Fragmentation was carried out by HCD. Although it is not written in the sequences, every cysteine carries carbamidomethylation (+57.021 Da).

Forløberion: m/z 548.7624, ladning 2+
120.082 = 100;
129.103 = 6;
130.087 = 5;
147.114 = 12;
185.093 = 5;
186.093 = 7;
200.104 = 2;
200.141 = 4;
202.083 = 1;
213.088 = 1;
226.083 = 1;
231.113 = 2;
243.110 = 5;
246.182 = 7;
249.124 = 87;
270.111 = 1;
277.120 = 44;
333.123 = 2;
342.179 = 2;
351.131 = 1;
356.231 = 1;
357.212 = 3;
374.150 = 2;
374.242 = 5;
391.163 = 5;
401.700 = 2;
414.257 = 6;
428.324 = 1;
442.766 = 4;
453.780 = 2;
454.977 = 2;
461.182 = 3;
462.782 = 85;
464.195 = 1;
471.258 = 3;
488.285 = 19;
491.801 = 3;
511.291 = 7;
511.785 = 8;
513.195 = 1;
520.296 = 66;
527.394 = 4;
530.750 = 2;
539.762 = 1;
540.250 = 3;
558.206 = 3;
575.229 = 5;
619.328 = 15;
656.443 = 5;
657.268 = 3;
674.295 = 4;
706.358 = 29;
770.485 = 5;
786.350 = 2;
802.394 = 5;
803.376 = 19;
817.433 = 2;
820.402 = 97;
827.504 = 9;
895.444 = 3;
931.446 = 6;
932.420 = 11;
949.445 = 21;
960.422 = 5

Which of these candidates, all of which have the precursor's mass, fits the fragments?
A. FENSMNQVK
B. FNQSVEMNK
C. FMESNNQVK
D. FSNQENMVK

The answer is A. b and y ions with a match: 10 for A, 2 for B, 5 for C and 3 for D.

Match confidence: 0.99
Peak annotations: 147.114 y1, 246.182 y2, 374.242 y3, 488.285 y4, 619.328 y5, 706.358 y6, 820.402 y7, 949.445 y8, 277.120 b2, 391.163 b3, 129.103 y1-H2O, 130.087 y1-NH3, 356.231 y3-H2O, 357.212 y3-NH3, 471.258 y4-NH3, 802.394 y7-H2O, 803.376 y7-NH3, 401.700 y7-H2O(2+), 932.420 y8-NH3, 249.124 a2, 539.762 prec-H2O(2+), 540.250 prec-NH3(2+), 202.083 int NS, 243.110 int NQ, 333.123 int NSM, 342.179 int NQV, 374.150 int MNQ, 461.182 int SMNQ, 120.082 F immonium